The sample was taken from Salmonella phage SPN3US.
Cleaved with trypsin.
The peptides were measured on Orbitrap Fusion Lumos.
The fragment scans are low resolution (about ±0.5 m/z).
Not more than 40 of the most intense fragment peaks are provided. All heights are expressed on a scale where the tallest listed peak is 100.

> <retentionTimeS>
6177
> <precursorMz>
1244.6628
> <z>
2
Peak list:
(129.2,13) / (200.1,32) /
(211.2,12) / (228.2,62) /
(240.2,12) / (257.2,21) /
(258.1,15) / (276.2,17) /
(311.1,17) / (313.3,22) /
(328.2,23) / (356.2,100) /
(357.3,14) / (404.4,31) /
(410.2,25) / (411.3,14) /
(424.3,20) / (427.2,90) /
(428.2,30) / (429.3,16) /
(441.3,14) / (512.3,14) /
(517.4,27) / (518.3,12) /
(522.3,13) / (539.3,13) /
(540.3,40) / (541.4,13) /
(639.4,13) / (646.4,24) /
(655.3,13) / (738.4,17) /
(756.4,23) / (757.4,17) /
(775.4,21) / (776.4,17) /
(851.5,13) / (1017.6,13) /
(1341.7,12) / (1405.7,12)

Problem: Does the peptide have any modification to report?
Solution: Yes, this peptide carries oxidation on M13.

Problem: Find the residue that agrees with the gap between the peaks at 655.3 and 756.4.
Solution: With a residue mass of 101.0, threonine (T) matches the gap of 101.1.

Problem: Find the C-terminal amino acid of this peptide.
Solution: K, that is, lysine.

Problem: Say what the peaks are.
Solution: 276.2 y2 +EK | 404.4 y3 +K | 517.4 y4 +L | 646.4 y5 +E | 775.4 y6 +E | 1017.6 y8 +EI | 1405.7 y11 +LQM(ox) | 228.2 b2 +VQ | 356.2 b3 +Q | 427.2 b4 +A | 540.3 b5 +I | 655.3 b6 +D | 756.4 b7 +T | 129.2 y1-H2O | 211.2 b2-NH3 | 410.2 b4-NH3 | 522.3 b5-H2O | 738.4 b7-H2O | 851.5 b8-H2O | 200.1 a2 | 328.2 a3 | 512.3 a5 | 357.3 b3+i | 428.2 b4+i | 518.3 y4+i | 541.4 b5+i

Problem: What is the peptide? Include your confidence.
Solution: VQQAIDTITLLQM(ox)EIEELKEK, very strong, 99%

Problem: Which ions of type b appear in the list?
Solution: b2, b3, b4, b5, b6 and b7.

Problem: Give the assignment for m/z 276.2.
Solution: It is y2 at m/z 276.2: the last 2 residues (EK), charge 1+.